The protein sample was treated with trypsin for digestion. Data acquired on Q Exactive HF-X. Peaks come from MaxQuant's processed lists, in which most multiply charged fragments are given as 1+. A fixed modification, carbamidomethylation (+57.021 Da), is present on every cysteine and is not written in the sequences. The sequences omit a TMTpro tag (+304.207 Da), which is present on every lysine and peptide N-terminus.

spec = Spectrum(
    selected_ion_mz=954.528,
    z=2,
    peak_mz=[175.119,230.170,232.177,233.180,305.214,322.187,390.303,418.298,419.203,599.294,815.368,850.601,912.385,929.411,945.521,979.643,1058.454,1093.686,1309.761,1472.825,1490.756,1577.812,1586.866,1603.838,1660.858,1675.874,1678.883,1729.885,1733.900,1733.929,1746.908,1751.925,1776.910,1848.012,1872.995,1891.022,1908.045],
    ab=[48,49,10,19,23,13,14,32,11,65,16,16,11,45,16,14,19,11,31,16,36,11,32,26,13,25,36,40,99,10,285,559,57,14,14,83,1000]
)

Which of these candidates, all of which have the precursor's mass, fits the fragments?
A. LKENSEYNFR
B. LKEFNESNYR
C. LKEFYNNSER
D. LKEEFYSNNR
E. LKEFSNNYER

The answer is A, LKENSEYNFR. Matched b and y fragment ions: 15 for A, 8 for B, 8 for C, 8 for D and 8 for E.

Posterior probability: 0.99
Fragment matches: 175.12 [y1], 305.21 [tag ion], 322.19 [y2], 390.30 [a1], 418.30 [b1], 419.20 [y3-17], 599.29 [y4], 815.37 [y6], 850.60 [b2], 912.39 [y7-17], 929.41 [y7], 945.52 [prec-18^2], 979.64 [b3], 1058.45 [y8], 1093.69 [b4], 1309.76 [b6], 1472.83 [b7], 1490.76 [y9], 1586.87 [b8], 1733.93 [b9], 1908.05 [prec]